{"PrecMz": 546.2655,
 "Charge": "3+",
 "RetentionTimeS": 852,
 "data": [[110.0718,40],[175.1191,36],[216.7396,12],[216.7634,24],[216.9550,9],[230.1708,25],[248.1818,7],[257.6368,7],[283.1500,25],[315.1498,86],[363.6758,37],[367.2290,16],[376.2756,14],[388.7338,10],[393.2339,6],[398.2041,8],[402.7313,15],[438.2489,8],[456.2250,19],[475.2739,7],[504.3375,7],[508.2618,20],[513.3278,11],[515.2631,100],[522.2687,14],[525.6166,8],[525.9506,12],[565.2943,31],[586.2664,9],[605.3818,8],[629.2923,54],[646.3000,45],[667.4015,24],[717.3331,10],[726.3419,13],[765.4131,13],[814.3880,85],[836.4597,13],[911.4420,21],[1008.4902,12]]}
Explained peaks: y1 +R at 175.1191 | y5 at 646.3000 | y6 +A at 717.3331 | y7 +P at 814.3880 | y8 +P at 911.4420 | y8 2+ at 456.2250 | y9 +P at 1008.4902 | b1 +(tmt)-H at 367.2290 | b2 2+ +M(ox) at 257.6368 | b3 +D at 629.2923 | b3 2+ at 315.1498 | b4 +P at 726.3419 | b4 2+ at 363.6758 | b3-CH4SO at 565.2943 | imm(H) at 110.0718 | intact tag at 230.1708
Leading candidate: (tmt)-HM(ox)DPPPAPMQDR
ID confidence: 0.99
Alternative assignments: none
Mods: a TMT 6/10/11-plex tag on the N-terminus and oxidation on M2; Molecular formula: C66[13C]4H110N19[15N]O21S2; Calculated mass: 1635.7700 Da; Precursor error: +2.8 ppm; Matched intensity: 58%; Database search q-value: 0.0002; Observed mass: 1635.775 Da; Residues whose order the peaks leave open: P8-D11

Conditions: The material is from Rattus norvegicus. Sample details: material: adenohypophysis; multiplexed conditions: negative control and GnRH (gonadorelin) treated. Cleaved with trypsin. Measured on Q Exactive HF (HCD).